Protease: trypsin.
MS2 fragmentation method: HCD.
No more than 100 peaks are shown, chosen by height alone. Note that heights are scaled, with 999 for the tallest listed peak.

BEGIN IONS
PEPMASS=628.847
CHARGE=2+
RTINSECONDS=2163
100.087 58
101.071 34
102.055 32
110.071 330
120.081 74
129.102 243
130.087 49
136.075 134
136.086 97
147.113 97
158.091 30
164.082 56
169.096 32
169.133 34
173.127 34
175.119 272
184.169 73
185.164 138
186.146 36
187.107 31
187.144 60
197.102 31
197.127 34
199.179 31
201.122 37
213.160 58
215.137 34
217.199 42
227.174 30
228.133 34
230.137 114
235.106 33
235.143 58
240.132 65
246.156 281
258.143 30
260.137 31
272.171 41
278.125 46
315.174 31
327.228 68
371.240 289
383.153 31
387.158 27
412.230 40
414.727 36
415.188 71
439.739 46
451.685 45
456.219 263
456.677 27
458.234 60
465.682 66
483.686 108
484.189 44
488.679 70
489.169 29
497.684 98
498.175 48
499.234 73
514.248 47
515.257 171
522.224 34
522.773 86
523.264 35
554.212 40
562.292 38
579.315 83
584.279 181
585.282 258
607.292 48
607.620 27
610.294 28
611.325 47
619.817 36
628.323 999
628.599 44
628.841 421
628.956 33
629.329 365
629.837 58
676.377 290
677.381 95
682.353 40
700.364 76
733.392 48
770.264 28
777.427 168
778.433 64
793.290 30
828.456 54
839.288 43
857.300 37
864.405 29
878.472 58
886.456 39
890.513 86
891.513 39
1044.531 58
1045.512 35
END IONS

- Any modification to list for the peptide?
  Modifications to report: none.

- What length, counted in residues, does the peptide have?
  11 residues.

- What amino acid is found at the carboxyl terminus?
  Residue: arginine (R).

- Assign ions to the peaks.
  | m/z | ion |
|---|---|
| 371.240 | y3 |
| 175.119 | y1 |
| 185.164 | a2 |
| 522.773 | y9^2 |
| 579.315 | y10^2 |
| 700.364 | y6 |
| 213.160 | b2 |
| 1044.531 | y9 |
| 828.456 | y7 |
| 682.353 | y6-18 |
| 886.456 | b8 |
| 414.727 | y7^2 |
| 102.055 | Imm-E |
| 158.091 | y1-17 |

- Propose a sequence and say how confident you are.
  VLSEKDVDPVR, very strong, 99%

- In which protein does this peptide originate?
  DNA-directed RNA polymerase II subunit RPB1 (Polr2a, P08775), residues 1346 to 1356.

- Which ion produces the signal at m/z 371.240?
  The annotation at m/z 371.240 is y3, which stands for the last 3 residues (PVR), charge 1+.

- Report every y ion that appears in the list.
  y1, y3, y6, y7, y9 and y10.

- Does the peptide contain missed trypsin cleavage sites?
  The number of missed sites is 1: after K5.